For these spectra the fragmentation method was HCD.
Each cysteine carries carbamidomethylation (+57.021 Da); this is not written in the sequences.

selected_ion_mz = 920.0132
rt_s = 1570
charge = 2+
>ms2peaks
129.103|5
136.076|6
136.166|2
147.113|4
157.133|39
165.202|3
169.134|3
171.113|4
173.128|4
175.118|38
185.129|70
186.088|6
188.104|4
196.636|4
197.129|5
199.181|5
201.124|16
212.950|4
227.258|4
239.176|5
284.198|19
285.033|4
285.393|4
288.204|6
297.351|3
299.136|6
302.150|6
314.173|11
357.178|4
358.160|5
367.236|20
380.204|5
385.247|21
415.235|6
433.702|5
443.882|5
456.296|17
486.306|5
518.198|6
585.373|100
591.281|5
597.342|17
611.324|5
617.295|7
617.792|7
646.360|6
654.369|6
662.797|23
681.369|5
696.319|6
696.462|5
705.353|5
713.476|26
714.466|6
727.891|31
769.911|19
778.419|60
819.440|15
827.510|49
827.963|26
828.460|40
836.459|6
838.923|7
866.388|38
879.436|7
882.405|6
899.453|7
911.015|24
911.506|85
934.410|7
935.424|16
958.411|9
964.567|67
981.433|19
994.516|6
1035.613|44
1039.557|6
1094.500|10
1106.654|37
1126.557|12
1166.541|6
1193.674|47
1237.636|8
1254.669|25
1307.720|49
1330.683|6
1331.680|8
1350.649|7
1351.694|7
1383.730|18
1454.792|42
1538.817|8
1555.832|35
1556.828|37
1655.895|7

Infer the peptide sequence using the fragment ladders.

Taking the precursor at m/z 920.0132 with its charge of 2+, we get a neutral mass of 1838.012 Da.

y series, read from the C-terminus, beginning at water plus a proton (19.018):
y1 175.118: +156.100 = R
y2 288.204: +113.086 = L/I
y(n) 585.373: +297.169 = residues left unassigned
y(n) 713.476: +128.103 = K
y(n) 827.510: +114.034 = N
y(n) 964.567: +137.057 = H
y(n) 1035.613: +71.046 = A
y(n) 1106.654: +71.041 = A
y(n) 1193.674: +87.020 = S
y(n) 1307.720: +114.046 = N
y(n) 1454.792: +147.072 = F
y(n) 1555.832: +101.040 = T
From the last y ion up to MH+: 283.19 = residues left unassigned

The b series is read from the N-terminus and starts from a proton (1.007):
b2 185.129: +184.122 = a gap consistent with A + L/I
b3 284.198: +99.069 = V
b4 385.247: +101.049 = T
b6 646.360: +261.113 = a gap consistent with F + N
b(n) 1126.557: +480.197 = residues left unassigned
b(n) 1254.669: +128.112 = K

Combined: [184.122 Da]VTFNSAAHNK[297.169 Da]LR. These steps give only the mass of each gap. Each L may be isoleucine.

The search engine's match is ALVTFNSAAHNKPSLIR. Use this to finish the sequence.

AL accounts for the 184.122 gap (calc. 184.121).
PSL accounts for the 297.169 gap (calc. 297.169).
The whole peptide comes to 1838.016 Da, against 1838.012 measured.

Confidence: confident
Peak annotations: {"y1": 175.118, "y2": 288.204, "y5": 585.373, "y6": 713.476, "y7": 827.510, "y8": 964.567, "y9": 1035.613, "y10": 1106.654, "y11": 1193.674, "y11^2": 597.342, "y12": 1307.720, "y12^2": 654.369, "y13": 1454.792, "y13^2": 727.891, "y14": 1555.832, "y14^2": 778.419, "y15^2": 827.963, "b2": 185.129, "b3": 284.198, "b4": 385.247, "b6": 646.360, "b11": 1126.557, "b12": 1254.669, "b13": 1351.694, "y14-17": 1538.817, "y14-17^2": 769.911, "y15-17^2": 819.440, "b4-18": 367.236, "b10-18": 994.516, "b12-17": 1237.636, "a2": 157.133, "prec-18^2": 911.015, "prec-17^2": 911.506, "int(VT-28)": 173.128, "int(VT)": 201.124, "int(HNK)": 380.204, "y15^2 M+1": 828.460, "y14 M+1": 1556.828}